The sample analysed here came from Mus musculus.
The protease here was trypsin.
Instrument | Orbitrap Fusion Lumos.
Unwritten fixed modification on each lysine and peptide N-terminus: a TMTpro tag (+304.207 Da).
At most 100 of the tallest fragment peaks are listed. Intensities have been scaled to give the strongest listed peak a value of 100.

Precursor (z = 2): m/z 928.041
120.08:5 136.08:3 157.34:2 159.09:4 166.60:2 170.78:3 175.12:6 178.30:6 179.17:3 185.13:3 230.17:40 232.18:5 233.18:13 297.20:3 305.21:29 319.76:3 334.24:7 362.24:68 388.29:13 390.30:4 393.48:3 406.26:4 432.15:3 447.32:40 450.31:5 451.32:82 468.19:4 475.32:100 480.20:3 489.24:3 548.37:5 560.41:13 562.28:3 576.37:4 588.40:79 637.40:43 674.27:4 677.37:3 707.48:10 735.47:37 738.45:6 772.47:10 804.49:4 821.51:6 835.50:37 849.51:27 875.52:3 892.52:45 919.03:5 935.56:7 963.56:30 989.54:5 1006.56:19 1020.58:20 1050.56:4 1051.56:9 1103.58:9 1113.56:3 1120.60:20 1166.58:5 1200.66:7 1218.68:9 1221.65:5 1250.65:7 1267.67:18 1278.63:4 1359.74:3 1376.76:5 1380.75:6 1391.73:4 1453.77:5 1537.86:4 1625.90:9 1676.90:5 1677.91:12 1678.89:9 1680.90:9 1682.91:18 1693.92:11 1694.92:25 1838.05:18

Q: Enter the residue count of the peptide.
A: It contains 11 residues.

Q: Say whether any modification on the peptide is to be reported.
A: The answer is no.

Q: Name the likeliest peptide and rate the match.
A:
* GIIFNNGPTWK | high, 99%

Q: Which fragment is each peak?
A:
120.08	Imm-F
159.09	Imm-W
305.21	cleaved tag
334.24	a(1)
362.24	b(1)
447.32	a(2)
451.32	y(1)
475.32	b(2)
489.24	internal IFNN
560.41	a(3)
588.40	b(3)
637.40	y(2)
707.48	a(4)
735.47	b(4)
738.45	y(3)
835.50	y(4)
849.51	b(5)
892.52	y(5)
919.03	parent-H2O++
935.56	a(6)
963.56	b(6)
989.54	y(6)-NH3
1006.56	y(6)
1020.58	b(7)
1103.58	y(7)-NH3
1120.60	y(7)
1200.66	b(9)-H2O
1218.68	b(9)
1250.65	y(8)-NH3
1267.67	y(8)
1380.75	y(9)

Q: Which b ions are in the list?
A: b1, b2, b3, b4, b5, b6, b7 and b9.

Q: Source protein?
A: Cytochrome P450 2E1 (Cyp2e1, Q05421), residues 113 to 123.

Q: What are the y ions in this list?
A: y1, y2, y3, y4, y5, y6, y7, y8 and y9.